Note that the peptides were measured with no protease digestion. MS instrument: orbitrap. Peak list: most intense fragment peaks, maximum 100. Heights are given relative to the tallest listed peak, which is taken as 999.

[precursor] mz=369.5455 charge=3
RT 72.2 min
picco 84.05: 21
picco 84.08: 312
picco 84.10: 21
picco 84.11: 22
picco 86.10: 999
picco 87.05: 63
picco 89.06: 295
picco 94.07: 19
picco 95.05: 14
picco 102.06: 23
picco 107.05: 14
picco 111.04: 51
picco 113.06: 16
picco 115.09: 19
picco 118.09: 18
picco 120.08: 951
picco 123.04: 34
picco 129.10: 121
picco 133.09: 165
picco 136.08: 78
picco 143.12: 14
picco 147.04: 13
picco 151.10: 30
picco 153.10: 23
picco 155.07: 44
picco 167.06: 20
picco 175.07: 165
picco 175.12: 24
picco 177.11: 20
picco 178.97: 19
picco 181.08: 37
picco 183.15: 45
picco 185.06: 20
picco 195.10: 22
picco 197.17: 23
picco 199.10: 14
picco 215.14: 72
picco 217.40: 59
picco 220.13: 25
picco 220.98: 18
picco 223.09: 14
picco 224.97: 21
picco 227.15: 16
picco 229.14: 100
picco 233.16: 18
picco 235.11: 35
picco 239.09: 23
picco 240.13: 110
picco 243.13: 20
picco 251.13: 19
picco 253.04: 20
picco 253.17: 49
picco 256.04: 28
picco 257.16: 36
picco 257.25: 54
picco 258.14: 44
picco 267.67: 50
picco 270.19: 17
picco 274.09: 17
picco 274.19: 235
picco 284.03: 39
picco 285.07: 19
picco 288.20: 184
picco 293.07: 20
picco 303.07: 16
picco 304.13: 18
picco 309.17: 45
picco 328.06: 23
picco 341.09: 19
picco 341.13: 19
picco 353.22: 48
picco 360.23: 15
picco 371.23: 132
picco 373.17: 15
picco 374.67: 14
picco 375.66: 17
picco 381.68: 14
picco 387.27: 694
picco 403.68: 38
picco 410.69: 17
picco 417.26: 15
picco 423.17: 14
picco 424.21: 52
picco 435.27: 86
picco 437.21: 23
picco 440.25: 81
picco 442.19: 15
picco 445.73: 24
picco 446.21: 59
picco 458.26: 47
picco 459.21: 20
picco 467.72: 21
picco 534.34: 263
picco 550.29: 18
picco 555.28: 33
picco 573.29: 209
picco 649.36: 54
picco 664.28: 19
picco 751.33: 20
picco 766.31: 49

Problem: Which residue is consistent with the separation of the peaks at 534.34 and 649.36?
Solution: The spacing comes out at 115.02. That corresponds to aspartate (D), residue mass 115.03.

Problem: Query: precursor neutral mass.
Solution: Using (m/z − 1.00728) × 3, the mass is 1105.615 Da.

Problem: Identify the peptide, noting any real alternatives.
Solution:
- KELSDFLRV 99%

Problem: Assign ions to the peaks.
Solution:
84.05 → imm(E-H2O)
84.08 → imm(K-NH3)
86.10 → imm(L/I)
102.06 → imm(E)
118.09 → y1
120.08 → imm(F)
177.11 → b3-H2O(2+)
240.13 → b2-H2O
257.16 → y2-NH3
258.14 → b2
267.67 → y4(2+)
270.19 → int LR
274.19 → y2
353.22 → b3-H2O
371.23 → b3
387.27 → y3
417.26 → int FLR
440.25 → b4-H2O
458.26 → b4
534.34 → y4
555.28 → b5-H2O
573.29 → b5
649.36 → y5